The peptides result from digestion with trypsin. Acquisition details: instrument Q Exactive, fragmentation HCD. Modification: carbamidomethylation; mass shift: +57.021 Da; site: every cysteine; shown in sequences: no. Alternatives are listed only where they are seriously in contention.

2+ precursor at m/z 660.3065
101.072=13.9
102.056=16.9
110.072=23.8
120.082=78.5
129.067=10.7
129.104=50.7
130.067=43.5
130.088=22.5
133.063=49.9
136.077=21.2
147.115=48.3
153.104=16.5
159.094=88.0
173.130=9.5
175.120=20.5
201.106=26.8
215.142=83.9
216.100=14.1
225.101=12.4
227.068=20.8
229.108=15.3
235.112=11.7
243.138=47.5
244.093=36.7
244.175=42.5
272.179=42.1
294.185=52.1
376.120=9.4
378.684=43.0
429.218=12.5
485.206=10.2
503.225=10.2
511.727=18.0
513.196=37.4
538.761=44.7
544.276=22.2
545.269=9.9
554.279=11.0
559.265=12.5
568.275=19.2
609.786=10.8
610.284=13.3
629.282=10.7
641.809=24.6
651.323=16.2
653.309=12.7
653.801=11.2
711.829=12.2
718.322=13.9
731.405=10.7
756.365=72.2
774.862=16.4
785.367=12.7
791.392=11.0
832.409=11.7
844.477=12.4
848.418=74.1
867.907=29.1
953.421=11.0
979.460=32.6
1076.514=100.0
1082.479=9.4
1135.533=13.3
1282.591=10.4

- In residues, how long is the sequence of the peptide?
  Residues: 11.

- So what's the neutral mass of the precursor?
  That works out to 1318.598 Da: (m/z − 1.00728) × 2.

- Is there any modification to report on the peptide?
  No, none to report.

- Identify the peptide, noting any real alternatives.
  DQPMGGWEMIR (99%)

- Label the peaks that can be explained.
  Q immonium 101.072, E immonium 102.056, W immonium 159.094, y1+ 175.120, a2+ 216.100, b2-NH3+ 227.068, b2+ 244.093, y9++ 538.761, y6+ 791.392, y7+ 848.418, y8+ 979.460, y9+ 1076.514